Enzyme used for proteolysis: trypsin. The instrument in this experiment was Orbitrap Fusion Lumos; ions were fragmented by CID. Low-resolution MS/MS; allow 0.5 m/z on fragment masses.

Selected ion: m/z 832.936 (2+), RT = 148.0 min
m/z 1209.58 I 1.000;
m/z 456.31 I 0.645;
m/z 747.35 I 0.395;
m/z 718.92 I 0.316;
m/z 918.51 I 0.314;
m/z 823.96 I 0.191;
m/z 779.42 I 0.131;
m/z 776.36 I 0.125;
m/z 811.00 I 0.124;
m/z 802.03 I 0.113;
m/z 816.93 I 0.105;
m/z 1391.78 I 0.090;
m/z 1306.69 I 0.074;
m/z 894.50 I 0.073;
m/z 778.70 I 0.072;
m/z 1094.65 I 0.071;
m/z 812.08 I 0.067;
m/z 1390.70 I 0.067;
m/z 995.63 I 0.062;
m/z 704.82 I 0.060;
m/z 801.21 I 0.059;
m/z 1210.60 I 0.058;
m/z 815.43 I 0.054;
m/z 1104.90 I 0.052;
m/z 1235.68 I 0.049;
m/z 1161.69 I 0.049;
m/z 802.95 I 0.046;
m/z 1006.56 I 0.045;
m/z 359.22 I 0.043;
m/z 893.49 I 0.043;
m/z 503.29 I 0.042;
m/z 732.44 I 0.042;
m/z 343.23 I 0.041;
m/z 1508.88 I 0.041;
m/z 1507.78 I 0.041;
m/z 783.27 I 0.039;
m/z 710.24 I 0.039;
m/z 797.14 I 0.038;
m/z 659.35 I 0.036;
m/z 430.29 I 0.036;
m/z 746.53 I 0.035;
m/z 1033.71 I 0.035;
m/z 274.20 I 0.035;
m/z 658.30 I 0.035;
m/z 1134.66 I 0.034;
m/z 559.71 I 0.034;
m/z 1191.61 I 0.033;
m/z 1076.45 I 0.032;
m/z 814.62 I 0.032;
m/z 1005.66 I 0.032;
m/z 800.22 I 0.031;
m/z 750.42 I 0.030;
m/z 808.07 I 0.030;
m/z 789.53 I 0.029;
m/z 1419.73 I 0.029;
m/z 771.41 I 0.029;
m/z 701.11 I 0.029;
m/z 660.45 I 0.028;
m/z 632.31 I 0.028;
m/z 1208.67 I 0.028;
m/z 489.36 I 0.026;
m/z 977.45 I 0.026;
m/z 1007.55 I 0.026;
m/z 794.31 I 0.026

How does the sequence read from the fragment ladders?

With m/z 832.936 and charge 2+, the precursor has a neutral mass of 1663.857 Da.

y series, C-terminal end first, starting from the mass of water plus a proton (19.018):
y ion 456.31: +437.29 = residues left unassigned
y ion 771.41: +315.10 = possibly E + W (order not shown)
y ion 918.51: +147.10 = F
y ion 1134.66: +216.15 = possibly D + T, or E + S (order not shown)
y ion 1235.68: +101.02 = T
y ion 1306.69: +71.01 = A
Beyond the last y ion, up to the whole peptide (MH+): 358.17 = E with the terminal +229.16

b series, N-terminal residue first, counted from a proton (1.007):
b1 359.22: +358.21 = E with the terminal +229.16
b2 430.29: +71.07 = A
b4 632.31: +202.02 = possibly A + M, or D + S, or T + T (order not shown)
b5 747.35: +115.04 = D
b6 894.50: +147.15 = F
b7 995.63: +101.13 = T
b8 1094.65: +99.02 = V
b9 1209.58: +114.93 = D
From the final b ion to the full peptide (MH+, water subtracted): 437.27 = residues left unassigned

Across the two ladders, b 632.31 to the complement of y 1134.66: 101.10 = T

So far the sequence reads [TMT6plex]-EATTDFTVD[437.29], with masses in place of the unread parts.

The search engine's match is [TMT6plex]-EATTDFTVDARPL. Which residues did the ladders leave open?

ARPL weighs 437.275, for the gap of 437.29.
The whole peptide comes to 1663.862 Da, against 1663.857 measured.

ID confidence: 0.99
Fragment matches: 359.22 is b1, 430.29 is b2, 456.31 is y4, 503.29 is a3, 632.31 is b4, 718.92 is b11(2+), 747.35 is b5, 771.41 is y7, 823.96 is precursor-H2O(2+), 894.50 is b6, 918.51 is y8, 977.45 is b7-H2O, 995.63 is b7, 1094.65 is b8, 1134.66 is y10, 1191.61 is b9-H2O, 1209.58 is b9, 1210.60 is b9 13C, 1235.68 is y11, 1306.69 is y12, 1419.73 is b11-NH3